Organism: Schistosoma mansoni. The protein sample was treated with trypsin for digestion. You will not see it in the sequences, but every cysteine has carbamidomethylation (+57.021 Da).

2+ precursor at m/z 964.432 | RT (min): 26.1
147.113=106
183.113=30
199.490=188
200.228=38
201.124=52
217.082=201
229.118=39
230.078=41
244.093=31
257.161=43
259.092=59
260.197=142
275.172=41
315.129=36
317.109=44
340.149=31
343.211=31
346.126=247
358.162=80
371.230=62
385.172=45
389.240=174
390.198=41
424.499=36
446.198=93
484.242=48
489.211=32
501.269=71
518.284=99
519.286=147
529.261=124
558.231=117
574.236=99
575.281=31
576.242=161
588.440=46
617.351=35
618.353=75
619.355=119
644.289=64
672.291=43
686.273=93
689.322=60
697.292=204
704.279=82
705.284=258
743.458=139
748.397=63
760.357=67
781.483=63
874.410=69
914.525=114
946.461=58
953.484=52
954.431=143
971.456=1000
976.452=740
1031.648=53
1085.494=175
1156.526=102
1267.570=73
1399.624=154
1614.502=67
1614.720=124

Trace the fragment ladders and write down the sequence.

A neutral mass of 1926.849 Da follows from the precursor at m/z 964.432 with charge 2+.

Take water plus a proton (19.018) as the start and read the y series from the C-terminus:
y1 147.113: +128.095 = K
y2 275.172: +128.059 = Q
y3 390.198: +115.026 = D
y5 575.281: +185.083 = a gap that could be A + N, or G + Q
y6 689.322: +114.041 = N
y7 760.357: +71.035 = A
y8 874.410: +114.053 = N
y9 971.456: +97.046 = P
y10 1085.494: +114.038 = N
y11 1156.526: +71.032 = A
y13 1399.624: +243.098 = a gap that could be D + Q, or E + N, or G + W
Mass difference, last y ion to MH+: 528.23 = a gap, not read here

b ions read from the N-terminal end; the starting point is a proton (1.007):
b2 201.124: +200.117 = a gap that could be L/I + S, or T + V
b? 529.261: +328.137 = a gap, not read here
b? 644.289: +115.028 = D

From b 644.289, y 1156.526 and the neutral mass: 128.05 = Q

Combined: (200.117 Da)(328.137 Da)DQANPNAN(185.083 Da)DQK. These steps give only the mass of each gap.

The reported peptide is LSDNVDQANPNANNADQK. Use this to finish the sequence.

Gap 200.117 -> LS (200.116)
Gap 328.137 -> DNV (328.138)
Gap 185.083 -> NA (185.080)
The whole peptide comes to 1926.867 Da, against 1926.849 measured.

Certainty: very likely
Peak annotations: y1 147.113, b2-H2O 183.113, b2 201.124, y2-H2O 257.161, y2 275.172, int. DQA 315.129, int. SDN 317.109, y3 390.198, a5 501.269, b5 529.261, y5 575.281, b6 644.289, y6-NH3 672.291, y6 689.322, y7 760.357, y8 874.410, y9-NH3 954.431, y9 971.456, y10 1085.494, y11 1156.526, y12-NH3 1267.570, y13 1399.624